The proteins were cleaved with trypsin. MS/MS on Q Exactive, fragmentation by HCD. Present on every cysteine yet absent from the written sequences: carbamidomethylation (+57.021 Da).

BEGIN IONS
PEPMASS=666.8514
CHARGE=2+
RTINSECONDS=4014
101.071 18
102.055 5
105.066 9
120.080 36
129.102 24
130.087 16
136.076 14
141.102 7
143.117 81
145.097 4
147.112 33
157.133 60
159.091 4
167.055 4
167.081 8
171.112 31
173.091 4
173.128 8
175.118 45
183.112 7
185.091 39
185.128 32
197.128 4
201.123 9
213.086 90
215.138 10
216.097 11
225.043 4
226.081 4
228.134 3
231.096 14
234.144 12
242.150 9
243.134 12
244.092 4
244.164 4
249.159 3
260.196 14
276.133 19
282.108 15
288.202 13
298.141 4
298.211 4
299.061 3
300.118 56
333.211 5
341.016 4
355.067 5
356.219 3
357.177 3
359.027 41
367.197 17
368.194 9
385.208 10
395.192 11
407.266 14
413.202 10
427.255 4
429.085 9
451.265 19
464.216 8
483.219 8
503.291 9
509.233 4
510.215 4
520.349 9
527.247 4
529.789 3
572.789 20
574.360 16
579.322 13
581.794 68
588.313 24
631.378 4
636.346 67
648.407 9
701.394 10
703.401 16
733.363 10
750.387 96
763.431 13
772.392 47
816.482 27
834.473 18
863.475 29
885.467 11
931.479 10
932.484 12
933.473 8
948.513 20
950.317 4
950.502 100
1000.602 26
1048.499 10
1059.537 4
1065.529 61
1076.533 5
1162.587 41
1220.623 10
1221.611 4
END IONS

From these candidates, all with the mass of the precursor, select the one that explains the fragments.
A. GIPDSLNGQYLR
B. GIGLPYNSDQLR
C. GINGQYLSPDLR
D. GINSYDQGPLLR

A.

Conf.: very likely, 90%
Peak labels: 950.502 is y8; 750.387 is y6; 213.086 is int. PD; 143.117 is a2; 581.794 is y10 2+; 636.346 is y5; 1065.529 is y9; 300.118 is int. PDS; 175.118 is y1; 1162.587 is y10; 185.091 is int. PD-CO; 171.112 is b2; 863.475 is y7; 572.789 is y10-H2O 2+; 451.265 is y3; 101.071 is immonium Q; 282.108 is int. PDS-H2O; 136.076 is immonium Y; 288.202 is y2; 579.322 is y4; 932.484 is y8-H2O; 1048.499 is y9-NH3; 733.363 is y6-NH3; 413.202 is int. IPDS; 201.123 is int. SL; 173.128 is int. SL-CO; 933.473 is y8-NH3; 183.112 is int. SL-H2O; 527.247 is int. PDSLN; 228.134 is int. LN